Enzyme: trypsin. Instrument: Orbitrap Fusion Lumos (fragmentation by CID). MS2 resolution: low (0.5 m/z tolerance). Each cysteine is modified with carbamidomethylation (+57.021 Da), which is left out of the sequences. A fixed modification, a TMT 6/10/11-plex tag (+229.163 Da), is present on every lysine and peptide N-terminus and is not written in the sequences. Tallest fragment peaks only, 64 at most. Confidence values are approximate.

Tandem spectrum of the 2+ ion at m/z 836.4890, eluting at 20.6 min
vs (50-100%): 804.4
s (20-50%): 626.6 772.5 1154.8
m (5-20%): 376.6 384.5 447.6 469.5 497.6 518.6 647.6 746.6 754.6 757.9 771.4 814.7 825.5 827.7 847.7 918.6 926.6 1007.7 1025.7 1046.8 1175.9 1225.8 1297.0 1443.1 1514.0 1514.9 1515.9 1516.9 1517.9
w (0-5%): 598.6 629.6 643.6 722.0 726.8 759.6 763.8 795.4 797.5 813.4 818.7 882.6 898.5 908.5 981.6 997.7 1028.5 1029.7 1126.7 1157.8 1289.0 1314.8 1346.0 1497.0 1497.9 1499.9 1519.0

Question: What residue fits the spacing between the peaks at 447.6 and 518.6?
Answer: The spacing comes out at 71.0. That corresponds to alanine (A), residue mass 71.0.

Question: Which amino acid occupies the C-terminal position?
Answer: K (lysine).

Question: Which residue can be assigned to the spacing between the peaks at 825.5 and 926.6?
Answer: The distance between the peaks is 101.1, which fits the residue mass of threonine (T), 101.0.

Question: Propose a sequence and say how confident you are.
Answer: PGLEQATVEAAK
Assignment confidence: 99%

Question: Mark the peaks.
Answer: y1 = 376.6; y2 = 447.6; y3 = 518.6; y4 = 647.6; y5 = 746.6; y6 = 847.7; y7 = 918.6; y8 = 1046.8; y9 = 1175.9; y10 = 1289.0; y11 = 1346.0; b2 = 384.5; b3 = 497.6; b4 = 626.6; b5 = 754.6; b6 = 825.5; b7 = 926.6; b8 = 1025.7; b9 = 1154.8; b10 = 1225.8; b11 = 1297.0; y4-H2O = 629.6; y8-NH3 = 1029.7; y9-H2O = 1157.8; b8-H2O = 1007.7; a3 = 469.5; a4 = 598.6; precursor-H2O^2 = 827.7

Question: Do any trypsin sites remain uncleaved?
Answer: None were missed.